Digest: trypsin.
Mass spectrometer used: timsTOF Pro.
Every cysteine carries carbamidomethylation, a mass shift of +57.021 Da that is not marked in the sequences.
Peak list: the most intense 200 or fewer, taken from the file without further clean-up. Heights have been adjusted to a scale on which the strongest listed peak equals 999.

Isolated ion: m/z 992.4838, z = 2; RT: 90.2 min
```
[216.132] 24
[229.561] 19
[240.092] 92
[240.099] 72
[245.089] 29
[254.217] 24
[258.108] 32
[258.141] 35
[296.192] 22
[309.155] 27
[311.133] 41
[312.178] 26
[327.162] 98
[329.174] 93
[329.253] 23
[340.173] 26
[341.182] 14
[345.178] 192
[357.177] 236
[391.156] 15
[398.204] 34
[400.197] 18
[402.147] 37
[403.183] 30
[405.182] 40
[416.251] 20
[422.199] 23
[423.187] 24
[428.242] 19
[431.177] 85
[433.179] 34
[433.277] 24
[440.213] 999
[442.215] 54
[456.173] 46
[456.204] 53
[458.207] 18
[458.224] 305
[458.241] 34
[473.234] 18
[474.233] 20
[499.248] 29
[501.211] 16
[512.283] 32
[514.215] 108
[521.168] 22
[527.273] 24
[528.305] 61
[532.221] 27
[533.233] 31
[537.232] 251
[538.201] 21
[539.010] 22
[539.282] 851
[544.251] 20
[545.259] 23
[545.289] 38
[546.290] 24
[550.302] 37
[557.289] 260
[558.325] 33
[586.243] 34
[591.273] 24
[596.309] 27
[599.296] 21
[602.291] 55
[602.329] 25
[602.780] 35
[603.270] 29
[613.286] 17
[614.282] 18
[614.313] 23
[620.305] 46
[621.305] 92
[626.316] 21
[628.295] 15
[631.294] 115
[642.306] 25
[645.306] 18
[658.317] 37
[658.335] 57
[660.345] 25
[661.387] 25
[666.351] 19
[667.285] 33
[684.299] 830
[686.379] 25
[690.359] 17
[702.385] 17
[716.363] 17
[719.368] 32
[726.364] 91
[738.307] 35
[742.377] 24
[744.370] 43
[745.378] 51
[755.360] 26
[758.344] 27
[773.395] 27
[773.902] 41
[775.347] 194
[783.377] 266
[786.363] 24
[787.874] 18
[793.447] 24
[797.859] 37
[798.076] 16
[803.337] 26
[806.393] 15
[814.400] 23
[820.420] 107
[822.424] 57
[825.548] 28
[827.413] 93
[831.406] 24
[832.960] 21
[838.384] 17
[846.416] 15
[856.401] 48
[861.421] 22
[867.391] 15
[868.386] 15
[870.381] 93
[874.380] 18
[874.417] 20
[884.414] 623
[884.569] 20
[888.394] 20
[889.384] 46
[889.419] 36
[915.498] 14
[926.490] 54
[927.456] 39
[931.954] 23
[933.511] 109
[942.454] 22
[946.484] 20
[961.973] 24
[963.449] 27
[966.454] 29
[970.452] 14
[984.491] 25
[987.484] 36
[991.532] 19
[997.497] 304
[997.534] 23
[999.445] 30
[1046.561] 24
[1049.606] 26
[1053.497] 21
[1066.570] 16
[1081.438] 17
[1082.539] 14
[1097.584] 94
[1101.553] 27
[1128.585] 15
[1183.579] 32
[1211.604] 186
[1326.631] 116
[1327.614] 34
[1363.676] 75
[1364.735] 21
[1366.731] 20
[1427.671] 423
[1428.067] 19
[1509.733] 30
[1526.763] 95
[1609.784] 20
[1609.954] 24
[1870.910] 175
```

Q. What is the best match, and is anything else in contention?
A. [+42.0106]-ASGVTVTDDVITVFNEM[+15.9949]K 0.99

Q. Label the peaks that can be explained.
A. 423.187 -> y3, 537.232 -> y4, 684.299 -> y5, 783.377 -> y6, 884.414 -> y7, 997.497 -> y8, 1211.604 -> y10, 1326.631 -> y11, 1427.671 -> y12, 1526.763 -> y13, 814.400 -> y14++, 1870.910 -> y17, 258.108 -> b3, 357.177 -> b4, 458.224 -> b5, 557.289 -> b6, 658.335 -> b7, 888.394 -> b9, 405.182 -> y3-H2O, 473.234 -> y4-CH4SO, 620.305 -> y5-CH4SO, 667.285 -> y5-NH3, 719.368 -> y6-CH4SO, 820.420 -> y7-CH4SO, 867.391 -> y7-NH3, 1363.676 -> y12-CH4SO, 1509.733 -> y13-NH3, 1609.784 -> y14-H2O, 927.456 -> y17-NH3++, 240.099 -> b3-H2O, 440.213 -> b5-H2O, 539.282 -> b6-H2O, 755.360 -> b8-H2O, 870.381 -> b9-H2O, 1082.539 -> b11-H2O, 1183.579 -> b12-H2O, 345.178 -> int(SGVT), 431.177 -> int(VTDD)

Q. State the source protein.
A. Atlastin 3 (A0A8C7V5W1, Oncorhynchus mykiss), residues 413 to 430; number of other genes with the same peptide: 7.

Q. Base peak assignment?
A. m/z 440.213: b5-H2O, the first 5 residues (ASGVT), charge 1+ after loss of water.

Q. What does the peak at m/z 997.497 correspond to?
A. The peak at m/z 997.497 belongs to y8, i.e. the last 8 residues (ITVFNEMK), charge 1+.

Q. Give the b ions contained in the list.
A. b3, b4, b5, b6, b7 and b9.